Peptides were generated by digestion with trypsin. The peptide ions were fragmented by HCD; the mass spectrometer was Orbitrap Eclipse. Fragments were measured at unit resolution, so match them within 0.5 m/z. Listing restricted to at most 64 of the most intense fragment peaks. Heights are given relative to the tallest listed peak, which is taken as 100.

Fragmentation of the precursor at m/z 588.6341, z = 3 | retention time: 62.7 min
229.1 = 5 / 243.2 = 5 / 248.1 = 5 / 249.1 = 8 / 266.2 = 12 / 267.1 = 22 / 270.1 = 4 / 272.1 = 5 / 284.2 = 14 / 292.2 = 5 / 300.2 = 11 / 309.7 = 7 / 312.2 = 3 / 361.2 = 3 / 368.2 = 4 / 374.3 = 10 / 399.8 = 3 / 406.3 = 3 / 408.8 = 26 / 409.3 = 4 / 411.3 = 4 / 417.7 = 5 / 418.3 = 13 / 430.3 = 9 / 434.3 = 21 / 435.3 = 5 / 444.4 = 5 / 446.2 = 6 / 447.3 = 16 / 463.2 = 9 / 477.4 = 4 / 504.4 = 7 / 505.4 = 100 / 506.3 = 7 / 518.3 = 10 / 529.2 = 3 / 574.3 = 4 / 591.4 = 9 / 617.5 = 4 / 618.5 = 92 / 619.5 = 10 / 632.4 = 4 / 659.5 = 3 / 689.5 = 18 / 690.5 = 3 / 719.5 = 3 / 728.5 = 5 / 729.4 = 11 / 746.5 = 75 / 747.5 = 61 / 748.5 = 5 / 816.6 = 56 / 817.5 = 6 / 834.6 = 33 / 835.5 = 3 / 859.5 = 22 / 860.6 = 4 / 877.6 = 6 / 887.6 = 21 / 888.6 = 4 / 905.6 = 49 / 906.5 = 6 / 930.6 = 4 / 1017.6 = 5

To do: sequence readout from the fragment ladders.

For the precursor at m/z 588.6341 in charge state 3+, the neutral mass is 1762.880 Da.

y ladder as read from the C-terminus, with water plus a proton (19.018) as the base:
y2 284.2: +265.2 = a gap that may be H + Q (this step gives no order)
y3 447.3: +163.1 = Y
y4 518.3: +71.0 = A
y5 632.4: +114.1 = N
y6 689.5: +57.1 = G
y7 746.5: +57.0 = G
y8 859.5: +113.0 = L/I
y9 930.6: +71.1 = A
y10 1017.6: +87.0 = S
Subtract the last y ion from the whole peptide (MH+): 746.3 = a gap (residues unknown)

b ions in order from the N-terminus, measured from a proton (1.007):
b1 434.3: +433.3 = E with the terminal +304.21
b2 505.4: +71.1 = A
b3 618.5: +113.1 = L/I
b5 834.6: +216.1 = a gap that may be D + T, or E + S (this step gives no order)
b6 905.6: +71.0 = A

Joining the ladders at b 618.5 and y 1017.6: 128.8 = E

From these steps alone: (+304.21)-EALESALGGNAY<265.2>. Each L may be isoleucine.

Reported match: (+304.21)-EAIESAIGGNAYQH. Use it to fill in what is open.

265.2 = QH (calculated 265.117)
Peptide mass: 1762.881 Da (calculated).

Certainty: 99%
Matched peaks: y2-H2O = 266.2, y2-NH3 = 267.1, y2 = 284.2, a1 = 406.3, y8++ or y3-NH3 = 430.3, b1 = 434.3, b1 iso1 = 435.3, y3 = 447.3, a2 = 477.4, b2 = 505.4, b2 iso1 = 506.3, y4 = 518.3, b3 = 618.5, b3 iso1 = 619.5, y5 = 632.4, b11++ = 659.5, y6 = 689.5, y6 iso1 = 690.5, y7-NH3 or b4-H2O = 729.4, y7 = 746.5, b5-H2O = 816.6, b5-H2O iso1 = 817.5, b5 = 834.6, b5 iso1 = 835.5, y8 = 859.5, y8 iso1 = 860.6, a6 = 877.6, b6-H2O = 887.6, b6-H2O iso1 = 888.6, b6 = 905.6, b6 iso1 = 906.5, y9 = 930.6, y10 = 1017.6